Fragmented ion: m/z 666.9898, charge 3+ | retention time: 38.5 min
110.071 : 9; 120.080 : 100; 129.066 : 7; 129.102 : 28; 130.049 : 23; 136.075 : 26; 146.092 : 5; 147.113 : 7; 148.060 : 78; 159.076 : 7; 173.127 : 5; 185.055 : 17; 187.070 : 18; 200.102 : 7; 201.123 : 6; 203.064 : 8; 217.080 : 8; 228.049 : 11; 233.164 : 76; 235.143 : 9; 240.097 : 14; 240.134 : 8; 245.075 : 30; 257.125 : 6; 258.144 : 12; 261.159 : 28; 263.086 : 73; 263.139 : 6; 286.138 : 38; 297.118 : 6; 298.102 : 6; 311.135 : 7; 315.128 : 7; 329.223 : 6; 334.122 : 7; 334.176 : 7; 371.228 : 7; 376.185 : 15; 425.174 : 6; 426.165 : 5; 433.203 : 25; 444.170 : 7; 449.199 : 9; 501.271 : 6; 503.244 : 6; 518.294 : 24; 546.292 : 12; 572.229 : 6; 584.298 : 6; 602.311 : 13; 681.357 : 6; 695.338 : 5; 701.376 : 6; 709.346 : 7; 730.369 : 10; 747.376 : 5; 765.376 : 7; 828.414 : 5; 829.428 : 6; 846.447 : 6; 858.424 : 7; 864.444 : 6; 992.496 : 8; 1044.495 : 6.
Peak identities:
120.080  F immonium
148.060  y1
233.164  a2
263.086  y2
286.138  int. LDG
245.075  y2-H2O
261.159  b2
136.075  Y immonium
433.203  b4
518.294  a5
130.049  y1-H2O
187.070  int. AD
376.185  b3
546.292  b5
258.144  int. EK
449.199  int. DGIY
235.143  int. YV-CO
217.080  int. SE
240.134  int. EK-H2O
444.170  y4-H2O
709.346  b6
334.122  y3
334.176  int. GIY
315.128  int. QAD
159.076  int. GT
200.102  int. QA
681.357  a6
257.125  int. QQ
201.123  int. TV
572.229  y5-H2O
263.139  int. YV
173.127  int. TV-CO
Likeliest peptide: FLDGIYVSEKGTVQQADE (fairly high)
Molecular formula: C88H135N21O32 | Organism: Homo sapiens | Neutral mass: 1997.948 Da | Residues the ladder does not order: F1-L2, V7-Q15

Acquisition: The sample under study is from Homo sapiens. Recorded for this sample: strain: A549; material: cell lysate immunoprecipitate; extract: anti-FLAG immunoprecipitation. Digestion: trypsin. Acquisition details: instrument Orbitrap Exploris 480, fragmentation HCD.